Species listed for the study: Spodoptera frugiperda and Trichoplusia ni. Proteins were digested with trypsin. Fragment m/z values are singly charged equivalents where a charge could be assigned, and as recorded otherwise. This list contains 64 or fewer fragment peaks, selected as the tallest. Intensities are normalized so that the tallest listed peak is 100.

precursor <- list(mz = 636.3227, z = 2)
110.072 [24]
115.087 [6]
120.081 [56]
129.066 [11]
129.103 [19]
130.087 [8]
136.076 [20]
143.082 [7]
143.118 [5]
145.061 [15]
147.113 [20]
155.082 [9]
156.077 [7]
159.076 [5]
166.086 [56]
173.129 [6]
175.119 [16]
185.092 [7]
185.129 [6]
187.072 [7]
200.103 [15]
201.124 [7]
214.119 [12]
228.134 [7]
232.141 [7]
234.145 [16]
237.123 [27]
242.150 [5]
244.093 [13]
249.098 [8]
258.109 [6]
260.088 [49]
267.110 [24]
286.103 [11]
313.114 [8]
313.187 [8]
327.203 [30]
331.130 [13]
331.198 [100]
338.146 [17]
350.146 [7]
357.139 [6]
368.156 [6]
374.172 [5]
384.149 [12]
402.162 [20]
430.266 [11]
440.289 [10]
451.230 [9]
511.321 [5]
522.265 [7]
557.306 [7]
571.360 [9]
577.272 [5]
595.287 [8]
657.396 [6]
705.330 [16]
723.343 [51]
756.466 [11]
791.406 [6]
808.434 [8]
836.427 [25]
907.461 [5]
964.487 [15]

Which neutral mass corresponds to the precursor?
1270.631 Da, the result of (m/z minus 1.00728) times 2.

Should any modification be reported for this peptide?
No modification to report.

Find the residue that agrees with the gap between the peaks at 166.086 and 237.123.
Gap of 71.037 observed, consistent with residue mass 71.037 for alanine (A).

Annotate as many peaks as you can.
110.072 [imm. H], 120.081 [imm. F], 166.086 [y1], 200.103 [int(AGA)], 237.123 [y2], 242.150 [int(LAG)], 249.098 [b2-H2O], 267.110 [b2], 313.187 [int(QLA)], 350.146 [b3-H2O], 368.156 [b3], 577.272 [b5-H2O], 595.287 [b5], 705.330 [b6-H2O], 723.343 [b6], 791.406 [y8], 808.434 [a7], 836.427 [b7], 907.461 [b8], 964.487 [b9]

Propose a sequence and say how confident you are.
EHTLNQLAGAAF
ID confidence: 99%
Not ruled out: nothing close

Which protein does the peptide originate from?
Probable methylmalonate-semialdehyde/malonate-semialdehyde dehydrogenase [acylating], mitochondrial (LOC118267546, A0A9R0DNF1, Spodoptera frugiperda), residues 264 to 275; the same sequence is also encoded elsewhere (other genes: 2).

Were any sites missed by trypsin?
There are none.